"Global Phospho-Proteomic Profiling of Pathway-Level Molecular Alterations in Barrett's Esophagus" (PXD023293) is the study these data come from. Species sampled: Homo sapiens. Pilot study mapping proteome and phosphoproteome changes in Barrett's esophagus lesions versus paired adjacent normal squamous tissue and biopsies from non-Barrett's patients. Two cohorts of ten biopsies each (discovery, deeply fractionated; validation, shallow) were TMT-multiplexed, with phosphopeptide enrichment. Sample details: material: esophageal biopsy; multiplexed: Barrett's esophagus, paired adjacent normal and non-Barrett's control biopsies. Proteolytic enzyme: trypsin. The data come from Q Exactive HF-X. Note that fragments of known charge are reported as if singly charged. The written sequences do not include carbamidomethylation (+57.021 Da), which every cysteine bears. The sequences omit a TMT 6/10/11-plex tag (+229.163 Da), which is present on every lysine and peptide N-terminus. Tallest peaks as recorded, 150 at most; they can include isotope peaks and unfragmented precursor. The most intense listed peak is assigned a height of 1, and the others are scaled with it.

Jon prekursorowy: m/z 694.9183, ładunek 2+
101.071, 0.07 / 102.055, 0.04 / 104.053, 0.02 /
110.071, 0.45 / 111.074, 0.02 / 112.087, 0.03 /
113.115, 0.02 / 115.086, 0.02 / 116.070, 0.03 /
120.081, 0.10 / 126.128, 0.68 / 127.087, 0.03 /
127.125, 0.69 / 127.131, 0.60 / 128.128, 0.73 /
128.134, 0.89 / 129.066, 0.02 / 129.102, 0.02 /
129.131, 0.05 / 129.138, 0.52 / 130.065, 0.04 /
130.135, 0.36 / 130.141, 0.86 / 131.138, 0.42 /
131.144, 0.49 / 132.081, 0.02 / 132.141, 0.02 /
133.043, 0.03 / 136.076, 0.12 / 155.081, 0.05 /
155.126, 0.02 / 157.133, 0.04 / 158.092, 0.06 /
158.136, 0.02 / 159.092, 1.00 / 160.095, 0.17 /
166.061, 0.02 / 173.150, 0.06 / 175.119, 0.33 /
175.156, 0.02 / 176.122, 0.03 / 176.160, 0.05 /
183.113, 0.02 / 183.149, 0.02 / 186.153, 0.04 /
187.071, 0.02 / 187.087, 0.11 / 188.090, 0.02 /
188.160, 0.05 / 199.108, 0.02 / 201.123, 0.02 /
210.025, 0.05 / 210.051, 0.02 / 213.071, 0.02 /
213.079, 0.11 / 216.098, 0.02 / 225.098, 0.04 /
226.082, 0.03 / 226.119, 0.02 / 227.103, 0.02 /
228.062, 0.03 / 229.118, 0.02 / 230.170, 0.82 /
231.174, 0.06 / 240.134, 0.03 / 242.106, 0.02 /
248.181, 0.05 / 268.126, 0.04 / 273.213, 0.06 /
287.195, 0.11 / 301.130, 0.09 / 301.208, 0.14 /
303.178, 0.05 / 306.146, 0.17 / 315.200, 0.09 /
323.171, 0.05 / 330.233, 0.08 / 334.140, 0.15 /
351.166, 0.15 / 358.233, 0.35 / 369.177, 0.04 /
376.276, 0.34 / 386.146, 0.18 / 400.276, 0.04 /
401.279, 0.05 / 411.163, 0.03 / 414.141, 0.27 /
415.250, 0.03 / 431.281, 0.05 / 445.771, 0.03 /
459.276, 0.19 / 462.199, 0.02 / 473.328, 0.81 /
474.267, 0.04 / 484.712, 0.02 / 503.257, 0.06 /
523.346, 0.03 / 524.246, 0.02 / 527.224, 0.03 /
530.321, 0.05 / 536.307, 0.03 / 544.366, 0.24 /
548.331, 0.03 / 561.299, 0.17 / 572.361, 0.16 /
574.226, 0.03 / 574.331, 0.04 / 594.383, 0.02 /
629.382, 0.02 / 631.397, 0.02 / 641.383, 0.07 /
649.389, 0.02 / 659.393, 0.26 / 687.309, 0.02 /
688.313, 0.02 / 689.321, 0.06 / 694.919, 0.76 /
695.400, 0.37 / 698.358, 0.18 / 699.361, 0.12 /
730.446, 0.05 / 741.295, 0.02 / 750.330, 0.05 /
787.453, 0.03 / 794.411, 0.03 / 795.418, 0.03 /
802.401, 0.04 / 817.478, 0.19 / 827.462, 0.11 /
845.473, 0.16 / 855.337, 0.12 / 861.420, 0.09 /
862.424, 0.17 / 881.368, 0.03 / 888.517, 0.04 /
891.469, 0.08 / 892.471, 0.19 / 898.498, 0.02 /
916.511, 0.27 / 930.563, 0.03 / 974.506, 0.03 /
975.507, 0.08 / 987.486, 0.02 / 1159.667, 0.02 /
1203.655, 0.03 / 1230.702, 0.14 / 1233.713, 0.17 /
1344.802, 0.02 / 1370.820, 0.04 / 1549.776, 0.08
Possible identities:
1) GATLSWAPK [99%]
Chemical formula: C59[13C]8H107N13[15N]2O16 | Calculated monoisotopic mass: 1387.8229 Da | Share of listed intensity explained: 64% | Backbone bonds with an ion: 8 of 8 | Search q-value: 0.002 | Protein match: Rho GTPase-activating protein 27 (ARHGAP27, Q6ZUM4) | Organism: Homo sapiens
Annotation: reporter ion = 126.128, reporter ion = 127.125, reporter ion = 127.131, reporter ion = 128.128, reporter ion = 128.134, reporter ion = 129.131, reporter ion = 129.138, reporter ion = 130.135, reporter ion = 130.141, reporter ion = 131.138, reporter ion = 131.144, reporter ion iso1 = 132.141, Imm-W = 159.092, Imm-W iso1 = 160.095, intact tag = 230.170, intact tag iso1 = 231.174, b(1) = 287.195, a(2) = 330.233, b(2) = 358.233, y(1) = 376.276, a(3) = 431.281, b(3) = 459.276, y(2) = 473.328, y(3) = 544.366, b(4) = 572.361, a(5) = 631.397, b(5)-H2O = 641.383, b(5) = 659.393, precursor^2 = 694.919, y(4) = 730.446, y(5) = 817.478, b(6)-H2O = 827.462, b(6) = 845.473, a(7) = 888.517, b(7)-H2O = 898.498, b(7) = 916.511, y(6) = 930.563